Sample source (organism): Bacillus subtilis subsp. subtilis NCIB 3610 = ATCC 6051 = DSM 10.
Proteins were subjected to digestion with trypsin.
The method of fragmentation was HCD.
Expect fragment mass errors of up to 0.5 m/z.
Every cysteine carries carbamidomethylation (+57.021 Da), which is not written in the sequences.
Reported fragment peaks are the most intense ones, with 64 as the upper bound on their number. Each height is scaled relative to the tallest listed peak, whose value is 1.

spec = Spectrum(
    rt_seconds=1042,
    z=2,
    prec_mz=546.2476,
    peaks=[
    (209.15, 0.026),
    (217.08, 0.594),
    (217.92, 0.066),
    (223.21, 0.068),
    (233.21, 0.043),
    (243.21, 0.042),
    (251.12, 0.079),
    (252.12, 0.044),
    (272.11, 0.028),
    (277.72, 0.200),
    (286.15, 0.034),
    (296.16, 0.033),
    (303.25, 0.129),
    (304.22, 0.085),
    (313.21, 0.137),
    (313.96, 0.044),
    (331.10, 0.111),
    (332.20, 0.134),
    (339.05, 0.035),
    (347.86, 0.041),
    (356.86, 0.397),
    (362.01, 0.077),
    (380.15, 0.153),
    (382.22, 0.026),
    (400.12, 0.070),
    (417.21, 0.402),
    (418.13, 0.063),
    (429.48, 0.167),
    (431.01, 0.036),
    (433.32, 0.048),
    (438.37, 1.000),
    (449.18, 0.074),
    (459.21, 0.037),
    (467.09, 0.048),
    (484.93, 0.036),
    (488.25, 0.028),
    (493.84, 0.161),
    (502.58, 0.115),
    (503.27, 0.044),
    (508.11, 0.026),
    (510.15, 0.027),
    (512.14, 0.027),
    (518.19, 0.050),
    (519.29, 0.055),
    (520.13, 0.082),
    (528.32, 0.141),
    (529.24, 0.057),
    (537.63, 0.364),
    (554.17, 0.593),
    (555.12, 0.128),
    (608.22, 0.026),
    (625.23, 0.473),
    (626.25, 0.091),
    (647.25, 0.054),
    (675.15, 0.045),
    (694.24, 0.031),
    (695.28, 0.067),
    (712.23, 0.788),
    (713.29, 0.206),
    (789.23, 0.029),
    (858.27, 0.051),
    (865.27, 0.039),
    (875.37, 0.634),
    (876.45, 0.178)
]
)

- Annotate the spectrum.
  303.25 y2 | 417.21 y3 | 554.17 y4 | 277.72 y4++ | 625.23 y5 | 313.21 y5++ | 712.23 y6 | 356.86 y6++ | 875.37 y7 | 438.37 y7++ | 502.58 y8++ | 217.08 b2 | 380.15 b3 | 467.09 b4 | 675.15 b6 | 789.23 b7 | 286.15 y2-NH3 | 400.12 y3-NH3 | 608.22 y5-NH3 | 694.24 y6-H2O | 695.28 y6-NH3 | 493.84 y8-H2O++ | 362.01 b3-H2O | 449.18 b4-H2O | 520.13 b5-H2O | 647.25 a6 | 537.63 precursor-H2O++ | 418.13 y3 iso1 | 555.12 y4 iso1 | 626.25 y5 iso1 | 713.29 y6 iso1 | 876.45 y7 iso1

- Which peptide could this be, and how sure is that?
  1. SEYSAHNQR, 0.99

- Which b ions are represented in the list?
  b2, b3, b4, b6 and b7.